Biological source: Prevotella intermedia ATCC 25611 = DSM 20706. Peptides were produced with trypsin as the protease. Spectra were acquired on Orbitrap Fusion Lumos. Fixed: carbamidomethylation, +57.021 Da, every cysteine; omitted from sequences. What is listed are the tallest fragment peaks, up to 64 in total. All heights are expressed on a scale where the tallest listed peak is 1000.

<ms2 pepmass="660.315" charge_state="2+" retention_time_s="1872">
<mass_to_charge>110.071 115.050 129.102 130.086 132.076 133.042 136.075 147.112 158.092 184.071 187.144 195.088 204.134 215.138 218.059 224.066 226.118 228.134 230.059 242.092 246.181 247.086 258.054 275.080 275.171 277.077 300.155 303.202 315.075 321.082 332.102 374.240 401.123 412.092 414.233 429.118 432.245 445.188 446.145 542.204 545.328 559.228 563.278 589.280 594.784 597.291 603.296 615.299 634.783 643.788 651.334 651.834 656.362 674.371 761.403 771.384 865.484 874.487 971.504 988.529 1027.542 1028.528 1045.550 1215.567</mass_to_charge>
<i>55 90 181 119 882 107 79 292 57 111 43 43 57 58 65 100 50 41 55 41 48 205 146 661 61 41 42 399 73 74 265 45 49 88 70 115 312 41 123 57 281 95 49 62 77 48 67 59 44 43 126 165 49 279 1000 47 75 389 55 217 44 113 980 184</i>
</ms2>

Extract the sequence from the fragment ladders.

Precursor m/z = 660.315, charge = 2+, neutral mass = 1318.615 Da.

y ladder, read from the C-terminal end, beginning with water plus a proton (19.018):
y1 147.112: +128.094 = K
y2 246.181: +99.069 = V
y3 303.202: +57.021 = G
y4 432.245: +129.043 = E
y5 545.328: +113.083 = L/I
y6 674.371: +129.043 = E
y7 761.403: +87.032 = S
y8 874.487: +113.084 = L/I
y9 988.529: +114.042 = N
y10 1045.550: +57.021 = G
From the last y ion to the intact peptide (MH+): 274.07 = tentatively C(+57.02) + N, order unknown

Reading the b ions from the N-terminus, with a proton (1.007) as the start:
b2 275.080: +274.073 = tentatively C(+57.02) + N, order unknown
b3 332.102: +57.022 = G
b4 446.145: +114.043 = N
b5 559.228: +113.083 = L/I

So far the sequence reads {274.073}GNLSELEGVK, with masses in place of the unread parts. Each L may be isoleucine.

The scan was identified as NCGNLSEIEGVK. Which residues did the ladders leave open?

The gap of 274.073 is NC[+57.0215], calculated 274.074.
The whole peptide comes to 1318.619 Da, against 1318.615 measured.

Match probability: 99%
Fragment ions: 129.102 -> y1-H2O | 130.086 -> y1-NH3 | 133.042 -> imm C(cam) | 147.112 -> y1 | 218.059 -> internal CG | 228.134 -> internal NL | 246.181 -> y2 | 247.086 -> a2 | 258.054 -> b2-NH3 | 275.080 -> b2 | 300.155 -> internal IEG | 303.202 -> y3 | 315.075 -> b3-NH3 | 332.102 -> b3 | 414.233 -> y4-H2O | 429.118 -> b4-NH3 | 432.245 -> y4 | 445.188 -> internal CGNL | 446.145 -> b4 | 542.204 -> b5-NH3 | 545.328 -> y5 | 559.228 -> b5 | 594.784 -> y11-NH3^2+ | 603.296 -> y11^2+ | 656.362 -> y6-H2O | 674.371 -> y6 | 761.403 -> y7 | 874.487 -> y8 | 971.504 -> y9-NH3 | 988.529 -> y9 | 1027.542 -> y10-H2O | 1028.528 -> y10-NH3 | 1045.550 -> y10